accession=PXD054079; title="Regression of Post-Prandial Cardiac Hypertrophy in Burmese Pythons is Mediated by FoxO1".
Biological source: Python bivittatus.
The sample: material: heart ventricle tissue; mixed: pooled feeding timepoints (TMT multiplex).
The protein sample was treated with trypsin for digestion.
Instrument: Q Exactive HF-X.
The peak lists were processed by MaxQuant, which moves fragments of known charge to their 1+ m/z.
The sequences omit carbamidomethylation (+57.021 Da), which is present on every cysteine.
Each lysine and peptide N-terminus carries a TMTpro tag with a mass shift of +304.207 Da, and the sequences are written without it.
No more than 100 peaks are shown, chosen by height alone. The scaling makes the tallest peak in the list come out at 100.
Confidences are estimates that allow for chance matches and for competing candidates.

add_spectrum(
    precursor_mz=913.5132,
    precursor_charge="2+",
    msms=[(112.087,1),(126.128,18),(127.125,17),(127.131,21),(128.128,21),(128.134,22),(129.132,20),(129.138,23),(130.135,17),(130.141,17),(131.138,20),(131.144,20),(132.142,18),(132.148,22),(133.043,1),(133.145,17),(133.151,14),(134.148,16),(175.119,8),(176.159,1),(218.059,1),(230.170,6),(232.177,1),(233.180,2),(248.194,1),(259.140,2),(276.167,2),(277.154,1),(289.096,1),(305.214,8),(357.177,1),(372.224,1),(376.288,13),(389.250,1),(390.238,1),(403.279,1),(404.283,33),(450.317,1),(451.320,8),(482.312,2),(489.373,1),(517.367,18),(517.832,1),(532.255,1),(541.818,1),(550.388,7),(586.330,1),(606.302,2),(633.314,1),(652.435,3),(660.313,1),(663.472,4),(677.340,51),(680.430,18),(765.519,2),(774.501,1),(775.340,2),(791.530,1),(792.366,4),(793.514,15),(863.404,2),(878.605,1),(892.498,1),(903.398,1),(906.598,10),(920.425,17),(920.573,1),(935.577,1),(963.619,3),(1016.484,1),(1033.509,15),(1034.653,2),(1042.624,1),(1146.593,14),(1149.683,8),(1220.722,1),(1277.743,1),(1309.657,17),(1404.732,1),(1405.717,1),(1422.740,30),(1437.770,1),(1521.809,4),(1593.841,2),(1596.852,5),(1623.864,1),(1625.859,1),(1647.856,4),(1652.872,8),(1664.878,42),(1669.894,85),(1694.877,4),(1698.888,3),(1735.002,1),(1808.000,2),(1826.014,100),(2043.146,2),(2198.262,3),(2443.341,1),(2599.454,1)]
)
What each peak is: 112.087 (R-NH3 immonium); 126.128 (reporter ion); 127.125 (reporter ion); 127.131 (reporter ion); 128.128 (reporter ion); 128.134 (reporter ion); 129.132 (reporter ion); 129.138 (reporter ion); 130.135 (reporter ion); 130.141 (reporter ion); 131.138 (reporter ion); 131.144 (reporter ion); 132.142 (reporter ion); 132.148 (reporter ion); 133.043 (C(cam) immonium); 133.145 (reporter ion); 133.151 (reporter ion); 134.148 (reporter ion); 175.119 (y1); 218.059 (GC internal); 259.140 (y2-NH3); 276.167 (y2); 277.154 (LY internal); 289.096 (AGC internal); 305.214 (cleaved tag); 357.177 (LGAD internal); 372.224 (y3-NH3); 376.288 (a1); 389.250 (y3); 390.238 (LYL internal); 404.283 (b1); 489.373 (a2); 517.367 (b2); 532.255 (y4-NH3); 606.302 (y5); 652.435 (a3); 660.313 (y6-NH3); 677.340 (y6); 680.430 (b3); 765.519 (a4); 775.340 (y7-NH3); 792.366 (y7); 793.514 (b4); 863.404 (y8); 878.605 (a5); 903.398 (y9-NH3); 906.598 (b5); 920.425 (y9); 963.619 (b6); 1016.484 (y10-NH3); 1033.509 (y10); 1034.653 (b7); 1146.593 (y11); 1149.683 (b8); 1220.722 (b9); 1277.743 (b10); 1309.657 (y12); 1404.732 (y13-H2O); 1405.717 (y13-NH3); 1422.740 (y13); 1437.770 (b11); 1826.014 (p)
Proposed peptide: VLYLLGADAGCITR
Match probability: 0.99
Elemental formula: C75[13C]7H137N19[15N]2O23S
Monoisotopic mass: 1825.0092 Da
Bonds covered: 13 of 13
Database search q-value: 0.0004
From protein: NADH-ubiquinone oxidoreductase 75 kDa subunit, mitochondrial (NDUFS1, A0A9F2R522)
Residues: 487-500
Organism: Python bivittatus
Observed mass: 1825.012 Da